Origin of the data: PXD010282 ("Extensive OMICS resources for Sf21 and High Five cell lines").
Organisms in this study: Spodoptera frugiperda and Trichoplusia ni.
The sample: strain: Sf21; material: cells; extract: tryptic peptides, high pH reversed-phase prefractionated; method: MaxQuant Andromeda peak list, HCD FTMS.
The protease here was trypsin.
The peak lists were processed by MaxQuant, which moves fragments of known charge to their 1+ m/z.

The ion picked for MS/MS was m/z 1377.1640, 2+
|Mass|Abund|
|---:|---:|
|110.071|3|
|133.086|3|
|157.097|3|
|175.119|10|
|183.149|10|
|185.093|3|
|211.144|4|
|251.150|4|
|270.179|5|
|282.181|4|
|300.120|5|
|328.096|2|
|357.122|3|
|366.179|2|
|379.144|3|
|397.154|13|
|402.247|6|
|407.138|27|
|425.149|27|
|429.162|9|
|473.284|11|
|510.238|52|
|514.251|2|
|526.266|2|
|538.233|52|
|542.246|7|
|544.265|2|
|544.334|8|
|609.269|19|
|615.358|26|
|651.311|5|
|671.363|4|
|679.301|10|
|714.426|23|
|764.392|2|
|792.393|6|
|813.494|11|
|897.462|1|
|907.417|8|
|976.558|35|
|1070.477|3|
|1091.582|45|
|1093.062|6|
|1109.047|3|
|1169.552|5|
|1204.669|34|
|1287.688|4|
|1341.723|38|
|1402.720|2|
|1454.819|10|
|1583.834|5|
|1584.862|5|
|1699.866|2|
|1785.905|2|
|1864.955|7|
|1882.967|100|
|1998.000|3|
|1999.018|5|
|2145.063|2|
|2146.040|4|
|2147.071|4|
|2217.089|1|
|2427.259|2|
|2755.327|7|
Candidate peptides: {"C(pyrocam)PSPLAFDPSDELHLDYVVAAANLR": "leaning"}
Fragment matches: 175.12 is y1; 402.25 is y3; 473.28 is y4; 615.36 is y6; 714.43 is y7; 813.49 is y8; 976.56 is y9; 1091.58 is y10; 1204.67 is y11; 1341.72 is y12; 671.36 is y12++; 1454.82 is y13; 1785.91 is y16; 1882.97 is y17; 1998.00 is y18; 2145.06 is y19; 328.10 is b3; 425.15 is b4; 538.23 is b5; 609.27 is b6; 1864.96 is y17-H2O; 407.14 is b4-H2O; 397.15 is a4; 510.24 is a5; 157.10 is int. PS-CO; 183.15 is int. PL-CO; 185.09 is int. PS; 211.14 is int. PL; 251.15 is int. LH; 270.18 is int. VVA; 282.18 is int. PLA; 300.12 is int. DPS; 366.18 is int. HLD; 429.16 is int. PSDE; 542.25 is int. PSDEL; 679.30 is int. PSDELH; 110.07 is imm H; 1999.02 is y18 iso1